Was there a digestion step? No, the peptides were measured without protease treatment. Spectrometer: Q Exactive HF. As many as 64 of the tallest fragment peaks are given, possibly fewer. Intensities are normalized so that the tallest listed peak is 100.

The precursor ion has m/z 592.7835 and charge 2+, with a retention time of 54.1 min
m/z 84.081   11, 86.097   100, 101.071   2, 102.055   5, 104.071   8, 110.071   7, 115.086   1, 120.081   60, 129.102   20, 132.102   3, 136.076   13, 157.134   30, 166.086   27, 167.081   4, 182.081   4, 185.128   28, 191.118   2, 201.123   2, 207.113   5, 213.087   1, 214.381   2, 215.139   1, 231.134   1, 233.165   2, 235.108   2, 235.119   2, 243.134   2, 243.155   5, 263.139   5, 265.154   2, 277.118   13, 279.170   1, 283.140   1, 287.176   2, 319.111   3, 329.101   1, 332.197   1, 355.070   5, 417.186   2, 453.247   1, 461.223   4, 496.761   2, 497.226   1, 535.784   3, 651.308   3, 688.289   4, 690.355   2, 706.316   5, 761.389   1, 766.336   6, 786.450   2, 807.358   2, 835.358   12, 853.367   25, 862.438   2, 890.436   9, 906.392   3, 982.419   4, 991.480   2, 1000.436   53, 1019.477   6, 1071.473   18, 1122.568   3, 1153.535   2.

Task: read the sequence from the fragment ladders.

The 2+ precursor at m/z 592.7835 corresponds to a neutral mass of 1183.552 Da.

y series, read from the C-terminus, starting from water plus a proton (19.018):
y1 166.086: +147.068 = F
y? 651.308: +485.222 = a gap that this step does not resolve
y? 766.336: +115.028 = D
y? 853.367: +87.031 = S
y? 1000.436: +147.069 = F
y? 1071.473: +71.037 = A
Delta (MH+ - last y): 113.09 = L/I

b ions in order from the N-terminus, measured from a proton (1.007):
b2 185.128: +184.121 = a mass that would fit A + L/I
b3 332.197: +147.069 = F
b? 690.355: +358.158 = a gap that this step does not resolve
b? 761.389: +71.034 = A
b? 890.436: +129.047 = E
b? 1019.477: +129.041 = E
(MH+ - H2O) less the final b ion: 147.07 = F

Across the two ladders, b 690.355 to the complement of y 651.308: 156.10 = R

Peptide match IAFSDRAEEF; calc. mass 1183.551 Da. Note that the steps do not separate L from I.

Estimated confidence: 99%
Peak identities: imm(L/I) at 86.097, imm(E) at 102.055, imm(F) at 120.081, a2 at 157.134, y1 at 166.086, b2 at 185.128, internal FS-CO at 207.113, internal FS at 235.108, y2-H2O at 277.118, b3 at 332.197, y5 at 651.308, b6 at 690.355, b7 at 761.389, y6 at 766.336, y7-H2O at 835.358, y7 at 853.367, a8 at 862.438, b8 at 890.436, y8-H2O at 982.419, a9 at 991.480, y8 at 1000.436, b9 at 1019.477, y9 at 1071.473